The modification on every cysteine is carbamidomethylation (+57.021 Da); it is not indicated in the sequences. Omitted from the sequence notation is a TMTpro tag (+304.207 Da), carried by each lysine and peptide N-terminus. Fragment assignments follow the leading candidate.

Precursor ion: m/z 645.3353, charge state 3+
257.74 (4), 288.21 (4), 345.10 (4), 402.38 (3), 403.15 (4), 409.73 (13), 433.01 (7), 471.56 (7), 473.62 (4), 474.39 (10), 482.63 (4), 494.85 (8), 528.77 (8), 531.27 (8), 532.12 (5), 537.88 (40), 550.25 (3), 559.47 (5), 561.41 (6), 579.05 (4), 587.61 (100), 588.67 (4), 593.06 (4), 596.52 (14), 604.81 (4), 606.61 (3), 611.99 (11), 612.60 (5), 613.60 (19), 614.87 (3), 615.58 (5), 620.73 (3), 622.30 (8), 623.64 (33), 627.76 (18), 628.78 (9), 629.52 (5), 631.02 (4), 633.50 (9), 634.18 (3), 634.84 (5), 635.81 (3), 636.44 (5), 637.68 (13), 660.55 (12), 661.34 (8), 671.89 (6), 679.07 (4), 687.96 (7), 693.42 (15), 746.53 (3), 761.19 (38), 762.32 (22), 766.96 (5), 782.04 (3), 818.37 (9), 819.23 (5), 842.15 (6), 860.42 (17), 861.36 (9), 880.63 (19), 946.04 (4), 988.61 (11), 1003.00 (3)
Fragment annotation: 288.21 y2 | 402.38 y3 | 409.73 b4^2 | 494.85 y8^2 | 528.77 b6-H2O^2 | 531.27 y4 | 537.88 b6^2 | 561.41 b2 | 587.61 b7^2 | 623.64 y10^2 | 637.68 b8^2 | 660.55 y5 | 693.42 b9-H2O^2 | 761.19 y6 | 762.32 y6 iso1 | 766.96 b10^2 | 818.37 b4 | 819.23 b4 iso1 | 860.42 y7 | 861.36 y7 iso1 | 880.63 b12^2 | 988.61 y8
Putative peptide: QQQEQQVTEENLR 0.99
Modified residues: only the fixed ones; Elemental formula: C73[13C]7H133N23[15N]2O30; Calculated mass: 1932.9826 Da; Error: +0.8 ppm; Intensity explained: 61%; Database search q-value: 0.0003; Protein: Plasmalemma vesicle-associated protein (Plvap, Q91VC4); Position in protein: 206-218; Organism: Mus musculus; Order not fixed by the main ion series: Q1-Q2

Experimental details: Sample origin: Mus musculus. Sample conditions: material: liver; mixed channels: liver from 8 mouse strains (129S1/SvImJ, A/J, C57BL/6J, CAST/EiJ, NOD/ShiLtJ, NZO/HlLtJ, PWK/PhJ, WSB/EiJ). The peptides come from proteins digested with trypsin. These are CID spectra acquired on Orbitrap Eclipse. Expect fragment mass errors of up to 0.5 m/z.